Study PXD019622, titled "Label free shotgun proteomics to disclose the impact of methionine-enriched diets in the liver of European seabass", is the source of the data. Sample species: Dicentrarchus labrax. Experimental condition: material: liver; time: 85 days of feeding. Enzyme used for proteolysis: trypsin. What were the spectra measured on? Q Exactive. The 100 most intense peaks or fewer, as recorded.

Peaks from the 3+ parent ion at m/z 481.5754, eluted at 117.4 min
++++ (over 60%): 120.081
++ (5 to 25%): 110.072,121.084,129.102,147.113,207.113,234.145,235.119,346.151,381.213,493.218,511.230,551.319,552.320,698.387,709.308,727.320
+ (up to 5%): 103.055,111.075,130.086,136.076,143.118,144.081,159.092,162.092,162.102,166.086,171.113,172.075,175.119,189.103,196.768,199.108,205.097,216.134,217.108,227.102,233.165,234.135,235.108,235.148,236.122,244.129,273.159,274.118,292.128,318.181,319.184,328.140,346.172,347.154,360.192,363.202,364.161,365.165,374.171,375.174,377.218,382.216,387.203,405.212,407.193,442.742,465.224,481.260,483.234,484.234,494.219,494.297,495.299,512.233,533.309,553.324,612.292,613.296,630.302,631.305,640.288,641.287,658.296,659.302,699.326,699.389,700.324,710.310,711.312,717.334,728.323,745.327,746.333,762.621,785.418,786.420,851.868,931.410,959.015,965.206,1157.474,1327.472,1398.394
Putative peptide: HPEFFSFGLFSK (high)
Elemental formula: C72H95N15O17
Monoisotopic mass: 1441.7030 Da
Precursor error: +0.9 ppm
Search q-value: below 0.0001
Protein: Saccharopine dehydrogenase-like oxidoreductase (LOC127351551, A0A8C4DQ07)
Species: Dicentrarchus labrax
Residues whose order the peaks leave open: H1-P2
Assignments: 120.08 [imm F]; 551.32 [y5]; 346.15 [b3-H2O]; 234.15 [y2]; 235.12 [b2]; 511.23 [b4]; 381.21 [y3]; 207.11 [int(FS-CO)]; 121.08 [imm F 13C]; 110.07 [imm H]; 147.11 [y1]; 129.10 [y1-H2O]; 698.39 [y6]; 727.32 [b6-H2O]; 552.32 [y5 13C]; 493.22 [b4-H2O]; 658.30 [b5]; 785.42 [y7]; 227.10 [int(PE)]; 143.12 [int(GL-CO)]; 374.17 [int(PEF)]; 364.16 [b3]; 512.23 [b4 13C]; 235.11 [int(FS)]; 640.29 [b5-H2O]; 130.09 [y1-NH3]; 292.13 [int(SFG)]; 494.30 [y4]; 745.33 [b6]; 483.23 [a4]; 699.39 [y6 13C]; 318.18 [int(FGL)]; 728.32 [b6-H2O 13C]; 630.30 [a5]; 382.22 [y3 13C]; 171.11 [int(GL)]; 786.42 [y7 13C]; 746.33 [b6 13C]; 347.15 [b3-H2O 13C]; 216.13 [y2-H2O]; 641.29 [b5-H2O 13C]; 659.30 [b5 13C]; 199.11 [int(PE-CO)]; 553.32 [y5 13C2]; 235.15 [y2 13C]; 217.11 [b2-H2O]; 631.31 [a5 13C]; 405.21 [int(SFGL)]; 533.31 [y5-H2O]; 363.20 [y3-H2O]; 236.12 [b2 13C]; 717.33 [a6]; 494.22 [b4-H2O 13C]; 319.18 [int(FGL) 13C]; 111.08 [imm H 13C]; 495.30 [y4 13C]; 205.10 [int(FG)]; 931.41 [b8-H2O]; 375.17 [int(PEF) 13C]; 274.12 [int(SFG-H2O)]; 365.17 [b3 13C]; 484.23 [a4 13C]